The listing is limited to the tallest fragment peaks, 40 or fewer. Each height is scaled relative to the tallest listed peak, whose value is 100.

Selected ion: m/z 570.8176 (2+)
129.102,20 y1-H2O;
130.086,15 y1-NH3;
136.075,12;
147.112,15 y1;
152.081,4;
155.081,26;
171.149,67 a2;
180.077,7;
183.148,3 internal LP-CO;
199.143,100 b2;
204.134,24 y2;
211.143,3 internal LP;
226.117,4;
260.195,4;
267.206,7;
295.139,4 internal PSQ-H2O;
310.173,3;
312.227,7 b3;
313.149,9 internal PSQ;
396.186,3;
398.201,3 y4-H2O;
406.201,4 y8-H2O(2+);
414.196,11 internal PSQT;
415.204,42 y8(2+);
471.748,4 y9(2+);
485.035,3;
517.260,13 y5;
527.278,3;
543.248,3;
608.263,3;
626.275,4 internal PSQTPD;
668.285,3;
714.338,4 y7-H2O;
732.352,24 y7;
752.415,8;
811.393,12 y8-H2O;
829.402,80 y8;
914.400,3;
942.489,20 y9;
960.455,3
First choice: VVLPSQTPDGK
Confidence: near certain, 99%
Mods: none
Elemental formula: C50H85N13O17
Protein match: Dolichyl-diphosphooligosaccharide--protein glycosyltransferase subunit STT3 (STT3, P39007)
Position in protein: 479-489
Taxon: Saccharomyces cerevisiae
Precursor neutral mass: 1139.621 Da
Stretches of unproven order: S5-Q6, T7-D9

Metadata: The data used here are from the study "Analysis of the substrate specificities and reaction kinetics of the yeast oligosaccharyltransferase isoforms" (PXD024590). The sample was prepared from Saccharomyces cerevisiae. Conditions of this sample: strain: BY4742 derivative; material: purified oligosaccharyltransferase complex; genotype: OST3 complex only (ost6 deletion, OST3 overexpression, OST4-1D4 tag); extract: tryptic peptides, EndoH deglycosylated. Proteins were proteolysed with trypsin. How were the spectra acquired? On Q Exactive, using HCD.